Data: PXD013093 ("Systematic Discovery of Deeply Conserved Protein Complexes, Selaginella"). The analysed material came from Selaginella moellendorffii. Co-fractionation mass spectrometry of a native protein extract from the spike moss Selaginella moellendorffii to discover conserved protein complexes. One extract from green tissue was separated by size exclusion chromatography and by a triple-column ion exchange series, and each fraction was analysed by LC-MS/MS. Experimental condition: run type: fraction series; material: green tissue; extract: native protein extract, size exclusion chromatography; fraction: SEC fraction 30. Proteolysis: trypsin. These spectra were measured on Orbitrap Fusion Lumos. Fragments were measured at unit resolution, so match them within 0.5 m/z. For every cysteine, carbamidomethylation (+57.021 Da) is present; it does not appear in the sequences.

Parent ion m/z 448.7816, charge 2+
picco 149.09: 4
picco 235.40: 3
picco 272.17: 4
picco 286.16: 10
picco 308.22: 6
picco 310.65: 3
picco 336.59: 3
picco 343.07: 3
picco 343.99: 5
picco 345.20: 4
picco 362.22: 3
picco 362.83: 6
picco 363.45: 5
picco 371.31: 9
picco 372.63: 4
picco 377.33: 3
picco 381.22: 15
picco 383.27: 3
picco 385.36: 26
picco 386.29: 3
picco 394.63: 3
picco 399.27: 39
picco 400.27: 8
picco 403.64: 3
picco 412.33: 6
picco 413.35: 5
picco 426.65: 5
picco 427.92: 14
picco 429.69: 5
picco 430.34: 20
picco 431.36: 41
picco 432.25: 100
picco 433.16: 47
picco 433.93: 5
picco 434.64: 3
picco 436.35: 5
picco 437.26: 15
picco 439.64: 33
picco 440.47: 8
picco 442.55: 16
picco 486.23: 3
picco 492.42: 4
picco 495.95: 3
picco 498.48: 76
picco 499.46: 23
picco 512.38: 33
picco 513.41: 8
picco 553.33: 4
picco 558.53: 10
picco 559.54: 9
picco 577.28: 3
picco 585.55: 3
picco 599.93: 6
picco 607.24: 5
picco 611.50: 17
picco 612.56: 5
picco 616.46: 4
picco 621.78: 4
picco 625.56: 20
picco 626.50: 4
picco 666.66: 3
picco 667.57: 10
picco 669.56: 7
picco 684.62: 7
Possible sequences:
1) GDLIIIPR (prob. 0.99)
Mods: none
Monoisotopic mass: 895.5491 Da
Intensity explained: 43%
Backbone bonds with an ion: 4 of 7
Protein: Germin-like protein (SELMODRAFT_229747, D8TCF8)
Protein positions: 141-148
Measured neutral mass: 895.549 Da
Peak labels: 272.17 = y2 +PR, 385.36 = y3 +I, 498.48 = y4 +I, 611.50 = y5 +I, 286.16 = b3 +GDL, 399.27 = b4 +I, 512.38 = b5 +I, 625.56 = b6 +I, 381.22 = b4-H2O, 371.31 = a4, 439.64 = parent-H2O++, 386.29 = y3 13C, 400.27 = b4 13C, 499.46 = y4 13C, 513.41 = b5 13C, 612.56 = y5 13C, 626.50 = b6 13C